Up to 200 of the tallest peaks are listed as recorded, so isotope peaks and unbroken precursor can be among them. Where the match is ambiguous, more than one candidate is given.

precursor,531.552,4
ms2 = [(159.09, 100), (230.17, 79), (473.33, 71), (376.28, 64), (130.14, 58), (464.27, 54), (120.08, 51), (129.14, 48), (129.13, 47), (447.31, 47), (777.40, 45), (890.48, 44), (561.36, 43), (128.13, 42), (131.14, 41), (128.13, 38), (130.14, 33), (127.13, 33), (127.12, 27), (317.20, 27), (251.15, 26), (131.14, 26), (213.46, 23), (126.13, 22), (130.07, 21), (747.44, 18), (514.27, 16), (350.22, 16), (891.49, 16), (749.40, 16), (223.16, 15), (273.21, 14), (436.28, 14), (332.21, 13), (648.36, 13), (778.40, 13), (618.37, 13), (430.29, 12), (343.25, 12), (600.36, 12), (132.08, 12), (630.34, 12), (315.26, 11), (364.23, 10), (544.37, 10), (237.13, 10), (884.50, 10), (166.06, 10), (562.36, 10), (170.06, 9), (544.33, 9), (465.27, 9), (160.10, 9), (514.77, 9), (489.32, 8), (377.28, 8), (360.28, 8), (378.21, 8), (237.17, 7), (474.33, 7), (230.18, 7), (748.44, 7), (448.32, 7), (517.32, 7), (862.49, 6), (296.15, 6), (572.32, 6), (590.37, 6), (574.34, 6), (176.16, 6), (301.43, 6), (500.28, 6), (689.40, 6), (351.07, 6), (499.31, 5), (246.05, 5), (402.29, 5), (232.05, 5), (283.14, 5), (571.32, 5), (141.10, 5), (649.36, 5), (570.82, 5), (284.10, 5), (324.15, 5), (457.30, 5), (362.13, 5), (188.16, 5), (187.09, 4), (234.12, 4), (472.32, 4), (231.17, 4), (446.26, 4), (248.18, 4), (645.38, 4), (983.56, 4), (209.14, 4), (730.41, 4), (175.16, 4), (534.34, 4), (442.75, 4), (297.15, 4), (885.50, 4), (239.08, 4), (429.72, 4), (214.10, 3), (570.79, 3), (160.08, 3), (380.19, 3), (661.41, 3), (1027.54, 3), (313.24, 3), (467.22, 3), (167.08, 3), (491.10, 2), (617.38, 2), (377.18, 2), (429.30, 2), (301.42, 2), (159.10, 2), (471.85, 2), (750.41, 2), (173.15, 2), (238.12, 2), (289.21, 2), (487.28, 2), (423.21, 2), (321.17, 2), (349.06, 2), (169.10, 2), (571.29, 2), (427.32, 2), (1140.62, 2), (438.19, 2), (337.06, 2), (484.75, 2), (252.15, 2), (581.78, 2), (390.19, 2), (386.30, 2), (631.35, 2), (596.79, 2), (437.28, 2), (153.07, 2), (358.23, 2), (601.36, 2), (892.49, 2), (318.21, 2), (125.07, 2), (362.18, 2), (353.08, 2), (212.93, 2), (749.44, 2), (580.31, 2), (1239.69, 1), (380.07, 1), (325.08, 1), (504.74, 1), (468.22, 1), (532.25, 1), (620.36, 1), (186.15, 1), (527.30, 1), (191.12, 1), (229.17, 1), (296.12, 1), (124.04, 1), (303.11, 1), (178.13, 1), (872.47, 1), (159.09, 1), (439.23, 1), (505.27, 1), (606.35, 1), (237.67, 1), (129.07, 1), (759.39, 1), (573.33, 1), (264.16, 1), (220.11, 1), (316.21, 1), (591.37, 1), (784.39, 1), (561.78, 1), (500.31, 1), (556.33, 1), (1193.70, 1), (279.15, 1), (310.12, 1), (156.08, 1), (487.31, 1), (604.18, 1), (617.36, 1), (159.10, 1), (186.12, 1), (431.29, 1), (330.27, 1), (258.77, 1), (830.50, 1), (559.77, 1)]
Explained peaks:
- immonium F, 120.08
- reporter, 126.13
- reporter, 127.12
- reporter, 127.13
- reporter, 128.13
- reporter, 128.13
- reporter, 129.13
- reporter, 129.14
- reporter, 130.14
- reporter, 130.14
- reporter, 131.14
- reporter, 131.14
- immonium W, 159.09
- VH-CO internal, 209.14
- LH-CO internal, 223.16
- intact tag, 230.17
- intact tag iso1, 231.17
- VH internal, 237.13
- LH internal, 251.15
- LH internal iso1, 252.15
- a1, 289.21
- HW-CO internal, 296.15
- b1, 317.20
- b1 iso1, 318.21
- HW internal, 324.15
- HLV internal, 350.22
- ELH-H2O internal, 362.18
- LHL internal, 364.23
- y1, 376.28
- y1 iso1, 377.28
- ELH internal, 380.19
- VHW internal, 423.21
- y2-H2O, 429.30
- y2-NH3, 430.29
- y2-NH3 iso1, 431.29
- a2, 436.28
- a2 iso1, 437.28
- HWN internal, 438.19
- y5 2+, 442.75
- b2-H2O, 446.26
- y2, 447.31
- y2 iso1, 448.32
- b2, 464.27
- b2 iso1, 465.27
- SELH internal, 467.22
- HLVH internal, 487.28
- b7-H2O 2+, 505.27
- b7 2+, 514.27
- b7 2+ iso1, 514.77
- y3-NH3, 544.33
- y3, 561.36
- y3 iso1, 562.36
- b8 2+, 570.82
- b8 2+ iso1, 571.32
- y8 2+, 617.36
- b9 2+, 620.36
- b4-H2O, 630.34
- b4-H2O iso1, 631.35
- b4, 648.36
- b4 iso1, 649.36
- y4-NH3, 730.41
- y4, 747.44
- y4 iso1, 748.44
- a5, 749.40
- y4 iso2, 749.44
- a5 iso1, 750.41
- b5-H2O, 759.39
- b5, 777.40
- b5 iso1, 778.40
- a6, 862.49
- b6-H2O, 872.47
- y5, 884.50
- y5 iso1, 885.50
- b6, 890.48
- b6 iso1, 891.49
- b6 iso2, 892.49
- y6, 983.56
- b7, 1027.54
- b8, 1140.62
- b9, 1239.69
Proposed sequence: [TMT6plex]-SFPSELHLVHWNAK[TMT6plex]
Conf.: 99%
Molecular formula: C94[13C]8H153N23[15N]2O24
Calculated monoisotopic mass: 2122.1729 Da
Share of listed intensity explained: 71%
Bond coverage: 12 of 13
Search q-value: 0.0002

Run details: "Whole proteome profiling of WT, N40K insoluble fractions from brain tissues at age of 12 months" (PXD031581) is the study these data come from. Species of origin: Mus musculus. The sample: run type: fraction series; material: hippocampus; time: 12 months of age; extract: RIPA-insoluble fraction (8 M urea, 2% SDS); tmt mix: wild type and N40K transgenic; fraction: 25. Protease: trypsin. Precursors were fragmented using HCD; instrument: Q Exactive HF.